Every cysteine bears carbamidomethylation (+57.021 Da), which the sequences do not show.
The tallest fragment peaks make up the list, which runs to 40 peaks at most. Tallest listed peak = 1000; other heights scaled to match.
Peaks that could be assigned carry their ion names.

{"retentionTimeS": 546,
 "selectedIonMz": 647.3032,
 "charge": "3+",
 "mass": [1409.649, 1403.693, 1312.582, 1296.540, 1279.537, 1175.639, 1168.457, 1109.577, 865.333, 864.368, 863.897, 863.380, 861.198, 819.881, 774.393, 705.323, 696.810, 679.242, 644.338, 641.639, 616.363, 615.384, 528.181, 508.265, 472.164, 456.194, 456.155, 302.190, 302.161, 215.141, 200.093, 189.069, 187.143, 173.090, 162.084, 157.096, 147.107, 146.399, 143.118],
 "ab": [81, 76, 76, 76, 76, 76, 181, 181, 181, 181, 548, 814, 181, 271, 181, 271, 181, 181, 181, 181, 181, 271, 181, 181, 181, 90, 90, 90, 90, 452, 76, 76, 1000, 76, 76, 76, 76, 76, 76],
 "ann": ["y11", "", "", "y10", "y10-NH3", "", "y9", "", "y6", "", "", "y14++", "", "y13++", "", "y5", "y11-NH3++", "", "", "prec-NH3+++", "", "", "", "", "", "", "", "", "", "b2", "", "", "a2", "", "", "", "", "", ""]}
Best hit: TLSTQLKDTSCNCQQR (prob. 90%)
Formula: C75H130N26O30S2
Theoretical neutral mass: 1938.8888 Da
Precursor error: -0.5 ppm
Matched intensity: 50%
Order not shown by the fragments: T1-L2, T4-Q5, D8-S10, N12-R16

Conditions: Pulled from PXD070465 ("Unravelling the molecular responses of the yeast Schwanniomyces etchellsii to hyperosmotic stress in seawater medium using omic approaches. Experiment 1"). The sample: organism: Schwanniomyces etchellsii; strain: CECT 11406; material: yeast cells. The protein sample was treated with trypsin for digestion. Instrument of acquisition: TripleTOF 6600+.